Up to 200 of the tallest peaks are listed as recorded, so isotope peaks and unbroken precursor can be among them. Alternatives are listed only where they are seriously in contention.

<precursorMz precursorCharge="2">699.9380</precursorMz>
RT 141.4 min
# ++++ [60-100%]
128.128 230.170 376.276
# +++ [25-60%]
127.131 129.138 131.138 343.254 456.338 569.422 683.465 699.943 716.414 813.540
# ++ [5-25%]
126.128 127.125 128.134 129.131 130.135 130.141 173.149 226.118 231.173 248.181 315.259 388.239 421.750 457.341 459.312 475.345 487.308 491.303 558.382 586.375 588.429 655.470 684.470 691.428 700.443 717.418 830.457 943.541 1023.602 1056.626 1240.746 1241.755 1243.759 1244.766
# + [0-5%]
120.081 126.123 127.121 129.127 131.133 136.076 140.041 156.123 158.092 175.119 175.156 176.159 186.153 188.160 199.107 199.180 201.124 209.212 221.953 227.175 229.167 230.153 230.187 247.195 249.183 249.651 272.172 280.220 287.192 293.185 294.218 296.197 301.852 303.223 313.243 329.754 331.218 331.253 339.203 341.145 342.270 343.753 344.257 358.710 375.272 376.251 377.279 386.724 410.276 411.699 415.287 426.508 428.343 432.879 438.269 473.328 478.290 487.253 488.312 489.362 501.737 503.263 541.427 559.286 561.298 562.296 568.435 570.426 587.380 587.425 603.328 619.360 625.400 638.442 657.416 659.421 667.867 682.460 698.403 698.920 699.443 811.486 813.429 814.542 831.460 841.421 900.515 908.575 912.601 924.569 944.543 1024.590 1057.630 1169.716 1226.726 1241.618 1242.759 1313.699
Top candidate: [TMT6plex]-ILLNPQDK[TMT6plex] - 0.99
Modifications: a TMT 6/10/11-plex tag on the N-terminus and a TMT 6/10/11-plex tag on K8 | Calculated mass: 1397.8648 Da | Mass error: -2.4 ppm | Cleavages seen: 7 of 7 | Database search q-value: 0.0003 | Source protein: Polymeric immunoglobulin receptor (PIGR, P01833) | Protein's organism: Homo sapiens | Neutral mass: 1397.861 Da | Order taken from the database: none
Peak identities:
tag reporter 126.123
tag reporter 126.128
tag reporter 127.121
tag reporter 127.125
tag reporter 127.131
tag reporter 128.128
tag reporter 128.134
tag reporter 129.127
tag reporter 129.131
tag reporter 129.138
tag reporter 130.135
tag reporter 130.141
tag reporter 131.133
tag reporter 131.138
internal LL-CO 199.180
internal PQ 226.118
internal LL 227.175
whole tag 230.170
whole tag iso1 231.173
a1 315.259
internal PQD 341.145
b1 343.254
b1 iso1 344.257
y4++ 358.710
y1 376.276
y1 iso1 377.279
a2 428.343
internal LLNP 438.269
b2 456.338
b2 iso1 457.341
y2 491.303
a3 541.427
b3 569.422
b3 iso1 570.426
y3 619.360
a4 655.470
b4 683.465
b4 iso1 684.470
precursor-NH3++ 691.428
y4-H2O 698.403
precursor++ 699.943
precursor++ iso1 700.443
y4 716.414
y4 iso1 717.418
y5-NH3 813.429
y5 830.457
y5 iso1 831.460
b6 908.575
y6 943.541
y6 iso1 944.543
b7 1023.602
y7 1056.626
y7 iso1 1057.630

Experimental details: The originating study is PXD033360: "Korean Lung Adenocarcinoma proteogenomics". The sample derives from Homo sapiens. Sample details: material: lung tissue; clinical group: never-smoker lung adenocarcinoma without EGFR or ALK alteration; extract: tryptic peptides, high-pH reversed-phase fraction, global proteome; fraction: 21. enzyme=trypsin. The instrument in this experiment was Q Exactive; ions were fragmented by HCD.